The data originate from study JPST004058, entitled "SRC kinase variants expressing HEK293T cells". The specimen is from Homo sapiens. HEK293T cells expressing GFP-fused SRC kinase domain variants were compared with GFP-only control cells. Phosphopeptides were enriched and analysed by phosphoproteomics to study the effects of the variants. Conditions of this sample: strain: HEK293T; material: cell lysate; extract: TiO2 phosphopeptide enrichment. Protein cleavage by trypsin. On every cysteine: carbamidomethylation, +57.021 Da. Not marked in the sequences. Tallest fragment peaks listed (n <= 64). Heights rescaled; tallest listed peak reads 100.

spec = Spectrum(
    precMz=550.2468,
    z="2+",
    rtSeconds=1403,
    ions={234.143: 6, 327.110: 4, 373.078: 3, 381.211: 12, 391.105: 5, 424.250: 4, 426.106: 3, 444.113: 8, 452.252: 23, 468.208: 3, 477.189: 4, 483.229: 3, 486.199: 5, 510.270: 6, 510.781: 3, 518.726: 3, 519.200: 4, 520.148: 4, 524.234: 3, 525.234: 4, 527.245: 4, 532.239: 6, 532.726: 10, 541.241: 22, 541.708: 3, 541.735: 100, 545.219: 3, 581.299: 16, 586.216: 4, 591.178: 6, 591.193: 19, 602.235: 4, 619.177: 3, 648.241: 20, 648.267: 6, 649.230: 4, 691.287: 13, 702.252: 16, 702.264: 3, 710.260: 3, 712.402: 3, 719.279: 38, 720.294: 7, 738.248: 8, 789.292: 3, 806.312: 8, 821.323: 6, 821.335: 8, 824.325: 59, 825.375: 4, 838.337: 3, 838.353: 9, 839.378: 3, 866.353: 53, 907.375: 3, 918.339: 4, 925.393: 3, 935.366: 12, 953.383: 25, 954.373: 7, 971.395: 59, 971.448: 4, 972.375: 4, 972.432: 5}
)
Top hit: KFY(+79.97)EAFSK, very strong
Mods: phosphorylation on Y3 | Elemental formula: C50H71N10O16P | Calculated monoisotopic mass: 1098.4787 Da | Mass error: +0.3 ppm | Share of listed intensity explained: 75% | Backbone bonds with an ion: 7 of 7 | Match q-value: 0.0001 | Protein: Heat shock protein HSP 90-beta (HSP90AB1, P08238) | Location: 428-435 | Protein's organism: Homo sapiens | Precursor neutral mass: 1098.479 Da | Order not fixed by the main ion series: none
Fragment assignments: 234.143: y2, 373.078: int(Y(+79.97)E), 381.211: y3, 391.105: int(FY(+79.97)), 426.106: int(Y(+79.97)EA-18), 444.113: int(Y(+79.97)EA), 452.252: y4, 477.189: b7^2, 486.199: y7^2, 519.200: b3, 520.148: int(FY(+79.97)E), 541.241: precursor-18^2, 541.735: precursor-17^2, 581.299: y5, 648.241: b4, 691.287: a5, 702.252: b5-17, 719.279: b5, 806.312: y6-18, 824.325: y6, 838.353: a6, 866.353: b6, 935.366: b7-18, 953.383: b7, 954.373: y7-17, 971.395: y7